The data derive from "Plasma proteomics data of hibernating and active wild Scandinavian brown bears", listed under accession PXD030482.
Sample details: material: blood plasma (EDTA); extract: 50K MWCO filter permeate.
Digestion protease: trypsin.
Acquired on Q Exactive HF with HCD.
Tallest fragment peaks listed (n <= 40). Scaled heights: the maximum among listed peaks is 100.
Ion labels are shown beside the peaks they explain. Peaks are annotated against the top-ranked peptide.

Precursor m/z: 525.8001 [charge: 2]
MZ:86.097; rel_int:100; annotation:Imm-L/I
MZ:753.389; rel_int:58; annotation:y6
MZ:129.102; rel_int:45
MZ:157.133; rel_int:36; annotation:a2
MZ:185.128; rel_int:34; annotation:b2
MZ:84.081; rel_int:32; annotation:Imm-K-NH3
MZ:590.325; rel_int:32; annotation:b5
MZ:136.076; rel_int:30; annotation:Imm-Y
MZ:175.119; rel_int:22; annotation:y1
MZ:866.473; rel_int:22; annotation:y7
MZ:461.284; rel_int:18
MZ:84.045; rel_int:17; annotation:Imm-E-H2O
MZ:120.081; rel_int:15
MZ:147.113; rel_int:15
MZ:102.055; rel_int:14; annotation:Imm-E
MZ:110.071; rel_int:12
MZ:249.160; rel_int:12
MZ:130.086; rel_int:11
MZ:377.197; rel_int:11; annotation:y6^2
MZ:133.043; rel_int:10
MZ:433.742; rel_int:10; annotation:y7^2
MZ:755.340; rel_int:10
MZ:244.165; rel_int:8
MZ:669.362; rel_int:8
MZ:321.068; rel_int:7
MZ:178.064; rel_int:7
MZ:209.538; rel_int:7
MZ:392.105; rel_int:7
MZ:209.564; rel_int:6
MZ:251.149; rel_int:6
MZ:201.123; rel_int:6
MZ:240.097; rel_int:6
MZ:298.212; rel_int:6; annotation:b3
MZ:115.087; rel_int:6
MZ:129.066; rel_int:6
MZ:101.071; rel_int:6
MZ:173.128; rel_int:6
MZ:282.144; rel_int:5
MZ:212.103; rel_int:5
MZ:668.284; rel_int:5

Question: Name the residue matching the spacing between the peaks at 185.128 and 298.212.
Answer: Subtraction gives 113.084, which matches the residue mass of leucine or isoleucine (L/I) (113.084).

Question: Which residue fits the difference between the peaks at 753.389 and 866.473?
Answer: Measured gap 113.084 versus residue mass 113.084: a match to leucine or isoleucine (L/I).

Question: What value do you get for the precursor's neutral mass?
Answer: It comes to 1049.586 Da, via (m/z − 1.00728) × 2.

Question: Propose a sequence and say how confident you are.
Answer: ALIYEASKR [firm]

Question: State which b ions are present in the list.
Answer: b2, b3 and b5.

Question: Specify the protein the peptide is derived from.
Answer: Ig-like domain-containing protein (A0A452SP17, Ursus americanus), residues 48 to 56; the same sequence is also encoded elsewhere (other genes: 1).

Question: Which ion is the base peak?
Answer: The peak at m/z 86.097 is assigned to Imm-L/I, which represents the immonium ion of leucine or isoleucine.

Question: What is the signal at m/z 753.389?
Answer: It is y6 at m/z 753.389: the last 6 residues (YEASKR), charge 1+.